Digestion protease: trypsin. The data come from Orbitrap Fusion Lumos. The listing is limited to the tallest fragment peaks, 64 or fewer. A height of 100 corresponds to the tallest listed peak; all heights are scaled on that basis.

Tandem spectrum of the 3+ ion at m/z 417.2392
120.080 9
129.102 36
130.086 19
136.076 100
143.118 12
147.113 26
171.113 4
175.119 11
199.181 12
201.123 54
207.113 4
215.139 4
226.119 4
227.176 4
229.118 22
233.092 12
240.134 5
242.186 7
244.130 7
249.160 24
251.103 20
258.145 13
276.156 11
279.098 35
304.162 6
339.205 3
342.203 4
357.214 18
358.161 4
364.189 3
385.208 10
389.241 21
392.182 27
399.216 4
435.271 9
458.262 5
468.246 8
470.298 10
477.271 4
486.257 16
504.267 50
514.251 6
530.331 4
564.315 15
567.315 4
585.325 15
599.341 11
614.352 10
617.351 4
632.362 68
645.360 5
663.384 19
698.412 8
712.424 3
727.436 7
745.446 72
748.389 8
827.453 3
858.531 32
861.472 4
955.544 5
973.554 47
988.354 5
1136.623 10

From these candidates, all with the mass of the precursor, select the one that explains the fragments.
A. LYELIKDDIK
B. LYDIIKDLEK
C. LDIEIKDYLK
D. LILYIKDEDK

B

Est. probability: 0.99
Assigned peaks: 129.102 y1-H2O | 130.086 y1-NH3 | 136.076 immonium Y | 147.113 y1 | 199.181 II-CO internal | 201.123 DI-CO internal | 227.176 II internal | 229.118 DI internal | 242.186 IK internal | 244.130 KD internal | 249.160 a2 | 251.103 YD-CO internal | 258.145 y2-H2O | 276.156 y2 | 279.098 YD internal | 342.203 DII internal | 357.214 IKD internal | 358.161 DLE internal | 364.189 a3 | 389.241 y3 | 392.182 b3 | 470.298 DIIK internal | 486.257 y4-H2O | 504.267 y4 | 614.352 y5-H2O | 632.362 y5 | 727.436 y6-H2O | 745.446 y6 | 858.531 y7 | 861.472 b7 | 955.544 y8-H2O | 973.554 y8 | 1136.623 y9